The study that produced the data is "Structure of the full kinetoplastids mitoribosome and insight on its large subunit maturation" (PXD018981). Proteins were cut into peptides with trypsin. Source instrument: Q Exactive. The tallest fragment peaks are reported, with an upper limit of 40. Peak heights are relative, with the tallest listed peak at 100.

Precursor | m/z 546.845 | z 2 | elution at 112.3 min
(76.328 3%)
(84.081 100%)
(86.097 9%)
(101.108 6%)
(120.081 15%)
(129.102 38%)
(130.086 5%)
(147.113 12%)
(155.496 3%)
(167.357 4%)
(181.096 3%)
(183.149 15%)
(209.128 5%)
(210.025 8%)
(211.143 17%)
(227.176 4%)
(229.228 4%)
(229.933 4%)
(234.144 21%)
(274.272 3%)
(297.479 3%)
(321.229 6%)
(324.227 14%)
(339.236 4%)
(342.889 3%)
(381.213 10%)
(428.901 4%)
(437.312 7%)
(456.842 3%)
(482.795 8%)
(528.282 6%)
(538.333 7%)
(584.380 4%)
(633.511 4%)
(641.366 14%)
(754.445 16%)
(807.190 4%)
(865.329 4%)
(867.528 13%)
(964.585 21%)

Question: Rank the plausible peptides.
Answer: KPLILFFSK
Confidence in the match: very high, 99%

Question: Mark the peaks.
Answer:
147.113,y1
234.144,y2
381.213,y3
528.282,y4
641.366,y5
754.445,y6
867.528,y7
964.585,y8
482.795,y8^2+
339.236,b3
129.102,y1-18
130.086,y1-17
209.128,b2-17
321.229,b3-18
101.108,a1
538.333,prec-17^2+
183.149,PL-28 internal
211.143,PL internal
227.176,LI internal
324.227,PLI internal
437.312,PLIL internal
584.380,PLILF internal
84.081,Imm-K-17
86.097,Imm-L/I
120.081,Imm-F

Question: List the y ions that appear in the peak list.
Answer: y1, y2, y3, y4, y5, y6, y7 and y8.

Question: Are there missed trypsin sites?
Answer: There are none.